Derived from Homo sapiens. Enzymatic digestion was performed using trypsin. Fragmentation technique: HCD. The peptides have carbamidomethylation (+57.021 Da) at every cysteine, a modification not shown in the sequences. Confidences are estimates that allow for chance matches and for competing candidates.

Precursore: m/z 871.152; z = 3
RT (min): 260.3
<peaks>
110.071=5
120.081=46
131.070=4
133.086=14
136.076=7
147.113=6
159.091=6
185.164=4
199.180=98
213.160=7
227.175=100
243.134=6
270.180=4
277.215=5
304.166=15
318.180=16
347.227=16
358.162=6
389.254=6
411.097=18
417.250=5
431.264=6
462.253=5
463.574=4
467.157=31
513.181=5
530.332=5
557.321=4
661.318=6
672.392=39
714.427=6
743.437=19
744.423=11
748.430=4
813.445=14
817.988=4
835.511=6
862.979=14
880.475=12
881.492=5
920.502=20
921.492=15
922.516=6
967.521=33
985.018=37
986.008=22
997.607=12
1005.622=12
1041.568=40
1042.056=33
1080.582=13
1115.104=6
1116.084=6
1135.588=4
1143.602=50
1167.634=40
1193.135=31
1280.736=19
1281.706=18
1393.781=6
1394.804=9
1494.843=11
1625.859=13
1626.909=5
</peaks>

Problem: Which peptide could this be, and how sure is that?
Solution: LLVGFLEDVMTLLSLSHAPLDSLK
Confidence in the match: 99%
Could also be: none in contention

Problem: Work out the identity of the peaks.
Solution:
y1 147.113
y3 347.227
y4 462.253
y6 672.392
y7 743.437
y8 880.475
y9 967.521
y11 1167.634
y12 1280.736
y13 1393.781
y14 1494.843
y15 2+ 813.445
y16 2+ 862.979
y17 2+ 920.502
y18 2+ 985.018
y19 2+ 1041.568
y20 2+ 1115.104
y21 2+ 1143.602
y22 2+ 1193.135
b2 227.175
b5 530.332
y5-H2O 557.321
b15-H2O 1626.909
a2 199.180
internal LV-CO 185.164
internal LV 213.160
internal LE 243.134
internal LVG 270.180
internal VGF 304.166
internal GFL 318.180
internal LED 358.162
internal LVGF 417.250
immonium H 110.071
immonium F 120.081

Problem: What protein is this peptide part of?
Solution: RAB11-binding protein RELCH (RELCH, Q9P260), residues 926 to 949.

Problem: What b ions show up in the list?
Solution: b2 and b5.

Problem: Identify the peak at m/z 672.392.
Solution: m/z 672.392 is y6: the last 6 residues (PLDSLK), charge 1+.